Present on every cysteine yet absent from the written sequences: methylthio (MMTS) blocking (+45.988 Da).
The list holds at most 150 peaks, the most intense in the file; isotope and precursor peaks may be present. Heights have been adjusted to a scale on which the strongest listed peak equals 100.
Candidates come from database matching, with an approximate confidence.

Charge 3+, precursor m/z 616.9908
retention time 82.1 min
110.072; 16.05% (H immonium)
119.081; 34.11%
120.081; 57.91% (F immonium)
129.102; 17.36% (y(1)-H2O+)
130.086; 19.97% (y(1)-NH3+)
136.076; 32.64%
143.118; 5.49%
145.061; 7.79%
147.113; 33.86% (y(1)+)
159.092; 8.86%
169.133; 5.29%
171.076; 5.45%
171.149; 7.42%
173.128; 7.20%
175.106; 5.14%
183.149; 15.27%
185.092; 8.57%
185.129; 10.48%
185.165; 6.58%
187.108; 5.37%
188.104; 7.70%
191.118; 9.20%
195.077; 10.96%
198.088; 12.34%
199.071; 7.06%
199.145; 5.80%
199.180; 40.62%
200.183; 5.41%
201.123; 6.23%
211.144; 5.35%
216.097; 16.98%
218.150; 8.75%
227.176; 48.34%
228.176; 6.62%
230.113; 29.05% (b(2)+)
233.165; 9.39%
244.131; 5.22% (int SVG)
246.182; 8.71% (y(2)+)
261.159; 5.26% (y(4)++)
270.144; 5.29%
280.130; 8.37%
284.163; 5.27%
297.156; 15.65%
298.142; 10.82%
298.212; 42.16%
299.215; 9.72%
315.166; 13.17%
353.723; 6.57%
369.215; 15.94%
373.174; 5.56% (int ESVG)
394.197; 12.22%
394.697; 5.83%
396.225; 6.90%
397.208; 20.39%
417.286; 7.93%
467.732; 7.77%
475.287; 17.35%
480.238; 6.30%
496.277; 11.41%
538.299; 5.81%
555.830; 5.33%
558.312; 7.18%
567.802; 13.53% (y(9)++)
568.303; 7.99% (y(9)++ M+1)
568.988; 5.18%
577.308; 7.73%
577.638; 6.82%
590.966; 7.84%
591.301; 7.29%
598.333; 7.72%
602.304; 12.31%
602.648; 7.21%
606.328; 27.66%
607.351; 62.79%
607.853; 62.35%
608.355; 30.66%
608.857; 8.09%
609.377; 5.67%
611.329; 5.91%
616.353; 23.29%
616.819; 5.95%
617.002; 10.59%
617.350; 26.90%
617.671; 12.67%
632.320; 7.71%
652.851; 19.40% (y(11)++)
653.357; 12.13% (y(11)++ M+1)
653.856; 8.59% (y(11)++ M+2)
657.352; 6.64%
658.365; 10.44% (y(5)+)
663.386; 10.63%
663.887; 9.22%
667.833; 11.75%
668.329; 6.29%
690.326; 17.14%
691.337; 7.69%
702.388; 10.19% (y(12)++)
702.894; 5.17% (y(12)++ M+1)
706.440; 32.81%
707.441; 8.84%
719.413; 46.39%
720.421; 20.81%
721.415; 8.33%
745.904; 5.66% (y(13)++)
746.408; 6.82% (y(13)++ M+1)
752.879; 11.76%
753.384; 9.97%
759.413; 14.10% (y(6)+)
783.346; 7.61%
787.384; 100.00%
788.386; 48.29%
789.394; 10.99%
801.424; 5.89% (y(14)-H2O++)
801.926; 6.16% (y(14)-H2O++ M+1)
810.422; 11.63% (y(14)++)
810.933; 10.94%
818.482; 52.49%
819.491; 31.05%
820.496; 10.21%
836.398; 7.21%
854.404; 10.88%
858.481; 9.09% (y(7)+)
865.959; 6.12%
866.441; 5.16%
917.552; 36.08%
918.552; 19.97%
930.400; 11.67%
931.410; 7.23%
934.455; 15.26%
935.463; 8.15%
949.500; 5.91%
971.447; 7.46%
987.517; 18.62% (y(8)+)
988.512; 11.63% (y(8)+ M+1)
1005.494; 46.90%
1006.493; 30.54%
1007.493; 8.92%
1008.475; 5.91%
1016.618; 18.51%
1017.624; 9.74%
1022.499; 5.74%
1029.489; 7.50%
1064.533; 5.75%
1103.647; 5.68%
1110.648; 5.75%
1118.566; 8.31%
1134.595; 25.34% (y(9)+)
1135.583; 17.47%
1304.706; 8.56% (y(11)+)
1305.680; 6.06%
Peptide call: TQESVGIFEVTHQFVK, confident, 99%
PTMs: none
Molecular formula: C84H129N21O26
Intensity explained: 19%
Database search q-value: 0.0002
Protein match: CXXC motif containing zinc binding protein (Czib, Q498R7)
Taxon: Rattus norvegicus
Measured neutral mass: 1847.951 Da
Residues whose order the peaks leave open: T1-Q2, G6-I7, Q13-F14

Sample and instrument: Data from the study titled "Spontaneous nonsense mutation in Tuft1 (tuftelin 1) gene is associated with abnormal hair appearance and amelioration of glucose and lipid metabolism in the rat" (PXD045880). Organism of origin: Rattus norvegicus. Enzyme used for proteolysis: trypsin. The peptide ions were fragmented by HCD; the mass spectrometer was Orbitrap Exploris 480.